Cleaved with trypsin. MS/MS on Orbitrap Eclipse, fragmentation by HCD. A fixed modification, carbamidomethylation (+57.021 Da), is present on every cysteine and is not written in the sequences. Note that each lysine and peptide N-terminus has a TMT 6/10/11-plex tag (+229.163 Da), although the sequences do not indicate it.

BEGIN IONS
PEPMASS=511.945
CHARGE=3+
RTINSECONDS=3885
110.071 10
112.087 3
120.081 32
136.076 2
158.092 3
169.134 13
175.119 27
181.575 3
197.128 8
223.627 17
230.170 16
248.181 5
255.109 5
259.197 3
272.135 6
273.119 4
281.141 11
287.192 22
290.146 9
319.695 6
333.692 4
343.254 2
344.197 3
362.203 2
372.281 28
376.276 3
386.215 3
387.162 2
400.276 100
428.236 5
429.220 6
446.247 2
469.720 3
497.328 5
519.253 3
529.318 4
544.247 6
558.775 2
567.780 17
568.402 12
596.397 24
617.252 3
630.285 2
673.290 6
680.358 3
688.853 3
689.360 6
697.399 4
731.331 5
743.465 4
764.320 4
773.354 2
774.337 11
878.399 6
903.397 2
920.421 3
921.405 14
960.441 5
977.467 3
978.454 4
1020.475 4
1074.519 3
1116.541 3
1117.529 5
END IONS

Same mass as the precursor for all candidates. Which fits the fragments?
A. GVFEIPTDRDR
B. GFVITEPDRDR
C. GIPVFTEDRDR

C
For the b and y ions, the match counts are 7 for A, 7 for B and 14 for C.

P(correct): 0.99
Peaks accounted for: 400.276 b2, 120.081 imm. F, 372.281 a2, 175.119 y1, 596.397 b4, 287.192 b1, 223.627 y3²⁺, 567.780 y9²⁺, 230.170 cleaved tag, 921.405 y7-NH3, 169.134 int. PV-CO, 568.402 a4, 774.337 y6-NH3, 281.141 y4²⁺, 290.146 y2, 197.128 int. PV, 544.247 y4-NH3, 673.290 y5-NH3, 429.220 y3-NH3, 272.135 y2-H2O, 428.236 y3-H2O, 497.328 b3, 1117.529 y9-NH3, 743.465 b5, 1020.475 y8-NH3, 273.119 y2-NH3, 259.197 a1, 469.720 y7²⁺, 112.087 imm. R-NH3, 920.421 y7-H2O, 344.197 int. PVF, 158.092 y1-NH3, 680.358 b10²⁺, 519.253 y8²⁺, 1116.541 y9-H2O, 446.247 y3, 387.162 int. DRD, 773.354 y6-H2O, 558.775 y9-H2O²⁺